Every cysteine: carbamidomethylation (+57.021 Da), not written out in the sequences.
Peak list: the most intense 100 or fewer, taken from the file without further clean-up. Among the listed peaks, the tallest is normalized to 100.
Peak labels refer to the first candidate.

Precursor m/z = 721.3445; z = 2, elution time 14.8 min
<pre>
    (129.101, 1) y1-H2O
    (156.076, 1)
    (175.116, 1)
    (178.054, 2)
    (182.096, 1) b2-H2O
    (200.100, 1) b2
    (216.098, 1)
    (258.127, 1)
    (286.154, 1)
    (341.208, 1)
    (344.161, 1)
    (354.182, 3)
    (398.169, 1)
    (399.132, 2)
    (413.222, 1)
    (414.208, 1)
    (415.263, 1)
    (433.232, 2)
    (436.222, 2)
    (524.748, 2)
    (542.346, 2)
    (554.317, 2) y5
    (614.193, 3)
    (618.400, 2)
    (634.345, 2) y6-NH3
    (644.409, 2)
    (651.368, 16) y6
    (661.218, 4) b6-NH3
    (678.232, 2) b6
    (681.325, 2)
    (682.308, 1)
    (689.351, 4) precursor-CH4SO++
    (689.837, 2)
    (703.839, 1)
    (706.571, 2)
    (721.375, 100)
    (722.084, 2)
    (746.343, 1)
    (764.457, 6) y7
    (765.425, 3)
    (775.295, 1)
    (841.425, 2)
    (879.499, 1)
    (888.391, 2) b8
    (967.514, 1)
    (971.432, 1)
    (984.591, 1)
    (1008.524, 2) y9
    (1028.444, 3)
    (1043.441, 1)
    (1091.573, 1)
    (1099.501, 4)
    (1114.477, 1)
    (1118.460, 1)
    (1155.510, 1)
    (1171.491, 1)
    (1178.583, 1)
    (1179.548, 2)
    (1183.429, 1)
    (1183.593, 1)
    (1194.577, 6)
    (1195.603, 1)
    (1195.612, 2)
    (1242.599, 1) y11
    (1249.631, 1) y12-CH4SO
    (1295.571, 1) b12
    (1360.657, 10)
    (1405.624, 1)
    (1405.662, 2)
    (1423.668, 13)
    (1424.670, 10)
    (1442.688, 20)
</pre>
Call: QASM(+15.99)EDIPGRGHK
P(correct): 0.99
Modifications: oxidation on M4 | Precursor mass error: -2.4 ppm | Cleavages seen: 6 of 12 | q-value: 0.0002 | Source protein: Latexin (LXN, Q9BS40) | Residues: 39-51 | Protein's organism: Homo sapiens | Order not fixed by the main ion series: Q1-A2, S3-M4, E5-D6, G9-H12

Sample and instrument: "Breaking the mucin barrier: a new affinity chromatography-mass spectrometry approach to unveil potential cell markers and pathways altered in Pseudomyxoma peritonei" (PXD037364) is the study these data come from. Species listed for the study: Homo sapiens and Trypanosoma cruzi cruzi. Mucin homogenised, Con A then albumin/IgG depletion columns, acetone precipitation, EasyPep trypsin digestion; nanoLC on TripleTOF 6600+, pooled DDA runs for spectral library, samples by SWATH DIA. Proteins were digested with trypsin. The instrument used was TripleTOF 6600.